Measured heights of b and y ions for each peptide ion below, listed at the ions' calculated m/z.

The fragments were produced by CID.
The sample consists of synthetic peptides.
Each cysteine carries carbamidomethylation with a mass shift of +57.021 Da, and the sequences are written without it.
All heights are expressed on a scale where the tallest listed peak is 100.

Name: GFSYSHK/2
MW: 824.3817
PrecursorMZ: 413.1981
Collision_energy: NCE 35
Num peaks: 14
147.113 4 y1
205.097 20 b2
284.172 4 y2
292.129 14 b3
311.153 24 y5++
340.145 1 b6++
371.204 12 y3
384.687 12 y6++
455.193 1 b4
534.267 25 y4
542.225 1 b5
621.299 100 y5
679.283 8 b6
768.367 1 y6

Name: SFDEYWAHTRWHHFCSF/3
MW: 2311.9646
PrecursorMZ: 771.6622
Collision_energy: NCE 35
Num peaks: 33
235.108 10 b2
253.118 5 y2
349.142 2 y5++
350.135 20 b3
413.149 14 y3
479.177 13 b4
560.217 16 y4
569.235 4 b9++
639.285 28 y9++
642.241 13 b5
647.286 20 b10++
697.276 53 y5
707.815 56 y10++
740.326 27 b11++
743.333 100 y11++
808.855 28 b12++
828.320 13 b6
834.335 11 y6
836.373 95 y12++
877.385 49 b13++
899.357 10 b7
950.919 69 b14++
1020.414 8 y7
1036.416 14 b8
1113.474 5 y16++
1137.464 3 b9
1176.516 3 y8
1277.563 2 y9
1293.565 3 b10
1414.622 1 y10
1479.644 1 b11
1485.659 1 y11
1616.703 1 b12

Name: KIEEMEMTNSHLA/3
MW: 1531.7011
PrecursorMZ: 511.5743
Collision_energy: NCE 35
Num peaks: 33
186.118 1 b3++
203.139 2 y2
214.119 1 y4++
242.186 1 b2
250.639 1 b4++
271.140 1 y5++
316.160 1 b5++
321.664 9 y6++
340.198 2 y3
371.229 4 b3
380.681 11 b6++
387.184 12 y7++
427.230 12 y4
446.201 11 b7++
451.705 5 y8++
496.725 26 b8++
500.271 100 b4
517.226 1 y9++
541.273 19 y5
553.746 7 b9++
581.747 1 y10++
597.262 3 b10++
631.312 13 b5
642.321 23 y6
646.268 1 y11++
665.792 11 b11++
702.810 3 y12++
722.334 20 b12++
760.355 27 b6
773.361 9 y7
891.395 7 b7
902.404 1 y8
992.443 1 b8